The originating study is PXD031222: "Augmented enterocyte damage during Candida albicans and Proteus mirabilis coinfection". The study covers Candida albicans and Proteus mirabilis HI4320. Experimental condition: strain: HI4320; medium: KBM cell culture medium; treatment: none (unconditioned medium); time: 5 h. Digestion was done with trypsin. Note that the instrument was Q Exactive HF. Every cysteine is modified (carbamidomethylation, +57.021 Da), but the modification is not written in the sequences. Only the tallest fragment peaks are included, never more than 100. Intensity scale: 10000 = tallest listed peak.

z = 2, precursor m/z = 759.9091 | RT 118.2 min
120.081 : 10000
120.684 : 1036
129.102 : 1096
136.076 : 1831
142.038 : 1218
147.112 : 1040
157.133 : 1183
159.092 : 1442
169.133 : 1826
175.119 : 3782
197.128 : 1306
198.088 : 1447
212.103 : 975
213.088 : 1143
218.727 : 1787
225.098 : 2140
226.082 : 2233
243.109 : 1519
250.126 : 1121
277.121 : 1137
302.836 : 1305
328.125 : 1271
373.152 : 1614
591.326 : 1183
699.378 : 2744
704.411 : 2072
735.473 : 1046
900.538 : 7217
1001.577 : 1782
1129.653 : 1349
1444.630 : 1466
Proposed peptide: QNFQTPVIMLTAR, probability 99%
Formula: C67H111N19O19S; Calculated mass: 1517.8024 Da; Precursor mass error: +0.8 ppm; Matched intensity: 61%; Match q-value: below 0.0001; Protein: Transcriptional regulatory protein CpxR (cpxR, B4F155); Location: 68-80; Order not shown by the fragments: Q1-N2, P6-V7, M9-A12
Peak annotations: Imm-F 120.081 | internal PV-CO 169.133 | y1 175.119 | internal PV 197.128 | b2-H2O 225.098 | b2-NH3 226.082 | b2 243.109 | b3-NH3 373.152 | y5 591.326 | y6 704.411 | y8 900.538 | y9 1001.577 | y10 1129.653